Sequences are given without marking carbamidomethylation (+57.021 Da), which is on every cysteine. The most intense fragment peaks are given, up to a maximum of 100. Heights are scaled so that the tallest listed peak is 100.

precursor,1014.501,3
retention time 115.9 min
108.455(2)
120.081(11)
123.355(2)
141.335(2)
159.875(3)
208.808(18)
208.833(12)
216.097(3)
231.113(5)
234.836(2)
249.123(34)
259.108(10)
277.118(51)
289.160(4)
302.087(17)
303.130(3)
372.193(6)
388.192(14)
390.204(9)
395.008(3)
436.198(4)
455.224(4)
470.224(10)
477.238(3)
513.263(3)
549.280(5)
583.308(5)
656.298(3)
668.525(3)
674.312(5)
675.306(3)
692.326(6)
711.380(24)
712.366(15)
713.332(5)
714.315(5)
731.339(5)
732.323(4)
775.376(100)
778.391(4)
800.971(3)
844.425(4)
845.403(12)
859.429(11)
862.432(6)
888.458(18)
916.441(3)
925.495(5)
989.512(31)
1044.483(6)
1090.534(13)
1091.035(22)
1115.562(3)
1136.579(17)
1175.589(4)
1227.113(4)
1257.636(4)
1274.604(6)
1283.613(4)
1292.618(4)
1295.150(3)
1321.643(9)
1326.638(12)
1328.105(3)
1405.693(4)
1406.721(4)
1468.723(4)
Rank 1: EFISNTGLPDEKIEFGQFTLPELM(ox)NR
Est. probability: 99%
Modifications: oxidation on M24
Molecular formula: C136H209N33O44S
Explained intensity: 75%
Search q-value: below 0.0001
Organism: Liquorilactobacillus hordei
Neutral mass: 3040.481 Da
Order not shown by the fragments: E1-F2, N5-T6, G7-L8, P9-E14, G16-Q17, P21-E22, N25-R26
Labelled peaks: immonium F (120.081) | internal NT (216.097) | a2 (249.123) | b2-H2O (259.108) | b2 (277.118) | y2 (289.160) | internal SNT (303.130) | b3-H2O (372.193) | y6^2 (388.192) | b3 (390.204) | y3 (436.198) | internal PDEK (470.224) | b4 (477.238) | y4 (549.280) | internal PDEKI (583.308) | b6-H2O (674.312) | b6-NH3 (675.306) | b6 (692.326) | y6-CH4SO (711.380) | b7-H2O (731.339) | b7-NH3 (732.323) | y6 (775.376) | b14-H2O^2 (778.391) | b8-H2O (844.425) | b8-NH3 (845.403) | b8 (862.432) | y7 (888.458) | y8 (989.512) | y18^2 (1090.534) | y18^2 iso1 (1091.035) | y9 (1136.579) | y20^2 (1175.589) | y22-NH3^2 (1274.604) | b23-NH3^2 (1295.150) | y11 (1321.643) | y23^2 (1326.638) | y12 (1468.723)

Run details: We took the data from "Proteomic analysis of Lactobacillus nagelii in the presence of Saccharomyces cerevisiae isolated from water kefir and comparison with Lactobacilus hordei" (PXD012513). Recorded for this sample: organism: Liquorilactobacillus hordei; strain: TMW 1.1822; material: whole culture cells; treatment: none (single culture); time: 10 hour; medium: water kefir medium. Proteolysis: trypsin. How were the spectra acquired? On Q Exactive HF, using HCD.